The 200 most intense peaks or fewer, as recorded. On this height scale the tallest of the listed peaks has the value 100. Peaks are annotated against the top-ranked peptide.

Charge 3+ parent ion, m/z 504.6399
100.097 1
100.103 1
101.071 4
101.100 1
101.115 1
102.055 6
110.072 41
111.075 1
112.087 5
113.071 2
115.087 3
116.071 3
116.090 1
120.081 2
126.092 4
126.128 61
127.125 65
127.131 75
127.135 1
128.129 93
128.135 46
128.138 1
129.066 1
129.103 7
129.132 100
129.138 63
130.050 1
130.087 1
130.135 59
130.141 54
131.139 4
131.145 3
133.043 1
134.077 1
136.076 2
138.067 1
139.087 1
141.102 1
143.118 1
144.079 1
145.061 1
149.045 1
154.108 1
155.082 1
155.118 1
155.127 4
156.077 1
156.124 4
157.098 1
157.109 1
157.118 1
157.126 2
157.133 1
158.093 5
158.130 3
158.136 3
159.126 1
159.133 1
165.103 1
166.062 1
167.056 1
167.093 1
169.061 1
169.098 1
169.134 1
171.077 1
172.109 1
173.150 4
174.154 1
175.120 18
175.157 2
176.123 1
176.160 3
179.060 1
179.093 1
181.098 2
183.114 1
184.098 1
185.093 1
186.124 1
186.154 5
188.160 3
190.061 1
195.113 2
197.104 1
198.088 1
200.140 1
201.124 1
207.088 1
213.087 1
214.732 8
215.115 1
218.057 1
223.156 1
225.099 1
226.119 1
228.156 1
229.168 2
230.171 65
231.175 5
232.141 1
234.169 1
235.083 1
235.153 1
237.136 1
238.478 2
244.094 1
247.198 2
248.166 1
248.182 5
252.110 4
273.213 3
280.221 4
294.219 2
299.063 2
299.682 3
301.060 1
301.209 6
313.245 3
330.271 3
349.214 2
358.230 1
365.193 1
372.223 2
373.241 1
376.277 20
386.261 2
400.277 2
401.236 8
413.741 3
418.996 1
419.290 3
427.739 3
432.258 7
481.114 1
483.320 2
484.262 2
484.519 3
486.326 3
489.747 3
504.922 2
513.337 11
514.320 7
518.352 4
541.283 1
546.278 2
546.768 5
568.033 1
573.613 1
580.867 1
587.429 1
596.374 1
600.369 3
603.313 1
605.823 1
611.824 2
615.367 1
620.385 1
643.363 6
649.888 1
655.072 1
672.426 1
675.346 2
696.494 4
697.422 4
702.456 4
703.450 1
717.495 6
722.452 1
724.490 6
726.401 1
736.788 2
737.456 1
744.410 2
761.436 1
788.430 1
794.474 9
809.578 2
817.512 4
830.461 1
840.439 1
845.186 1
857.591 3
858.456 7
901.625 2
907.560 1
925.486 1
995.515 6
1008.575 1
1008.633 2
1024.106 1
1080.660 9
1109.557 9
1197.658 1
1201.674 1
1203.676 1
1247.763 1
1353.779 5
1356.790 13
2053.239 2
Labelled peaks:
175.120 → y1 +R
232.141 → y2 +G
432.258 → y4 +LS
675.346 → y6 +QD
788.430 → y7 +L
925.486 → y8 +H
587.429 → b1 +(tmt)-K(tmt)
294.219 → b1++
724.490 → b2 +H
419.290 → b3++ +L
483.320 → b4++ +Q
1080.660 → b5 +D
157.109 → y1-H2O
158.093 → y1-NH3
215.115 → y2-NH3
696.494 → a2
809.578 → a3
101.071 → immonium Q
110.072 → immonium H
112.087 → immonium R-NH3
230.171 → cleaved tag
126.128 → tag reporter
127.125 → tag reporter
127.131 → tag reporter
127.135 → tag reporter
128.129 → tag reporter
128.135 → tag reporter
128.138 → tag reporter
129.132 → tag reporter
129.138 → tag reporter
130.135 → tag reporter
130.141 → tag reporter
131.139 → tag reporter
131.145 → tag reporter
111.075 → immonium H iso1
176.123 → y1 iso1
231.175 → cleaved tag iso1
Ranked matches:
* (tmt)-K(tmt)HLQDLSGR, probability 99%
Mods: a TMT 6/10/11-plex tag on the N-terminus and a TMT 6/10/11-plex tag on K1
Elemental formula: C60[13C]8H116N18[15N]2O18
Mass error: -0.5 ppm
Intensity explained: 69%
Bonds covered: 7 of 8
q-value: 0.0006
Protein: Alpha-2-macroglobulin receptor-associated protein (LRPAP1, P30533)
Protein positions: 340-348
Species: Homo sapiens
Measured neutral mass: 1510.898 Da
Order not shown by the fragments: L6-S7

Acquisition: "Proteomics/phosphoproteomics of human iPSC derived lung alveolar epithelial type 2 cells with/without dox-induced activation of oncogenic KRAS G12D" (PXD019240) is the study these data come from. The sample is from Homo sapiens. Sample details: strain: iPSC line with NKX2-1 GFP and SFTPC tdTomato reporters; material: iPSC-derived alveolar epithelial type 2 cells; genotype: doxycycline-inducible KRAS G12D in AAVS1; extract: whole proteome; tmt mix: doxycycline vs vehicle. Enzyme: trypsin. The mass spectrometer was Q Exactive HF-X. Multiply charged fragments may be listed at their singly charged m/z, since the data were charge-deconvoluted.